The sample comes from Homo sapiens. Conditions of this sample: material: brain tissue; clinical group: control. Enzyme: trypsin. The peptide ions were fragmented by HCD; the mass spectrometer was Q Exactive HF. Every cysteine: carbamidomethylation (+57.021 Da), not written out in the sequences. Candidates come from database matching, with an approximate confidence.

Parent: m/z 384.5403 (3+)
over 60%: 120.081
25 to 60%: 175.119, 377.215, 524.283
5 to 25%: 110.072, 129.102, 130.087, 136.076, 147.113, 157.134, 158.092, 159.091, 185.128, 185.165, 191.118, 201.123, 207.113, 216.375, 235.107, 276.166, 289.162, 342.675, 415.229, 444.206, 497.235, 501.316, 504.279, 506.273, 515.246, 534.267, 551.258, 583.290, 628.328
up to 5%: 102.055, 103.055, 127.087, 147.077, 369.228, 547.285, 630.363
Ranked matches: {"KGEEALFTTR": "very strong"}
Chemical formula: C50H82N14O17 | Precursor error: +0.7 ppm | Share of listed intensity explained: 56% | Backbone bonds with an ion: 6 of 9 | Protein: Translocation protein SEC62 (SEC62, Q99442) | Stretches of unproven order: K1-E4
Fragment matches:
  175.119 y1
  276.166 y2
  377.215 y3
  524.283 y4
  444.206 b4
  515.246 b5
  628.328 b6
  158.092 y1-17
  506.273 y4-18
  497.235 b5-18
  157.134 internal AL-28
  185.128 internal AL
  102.055 imm. E
  120.081 imm. F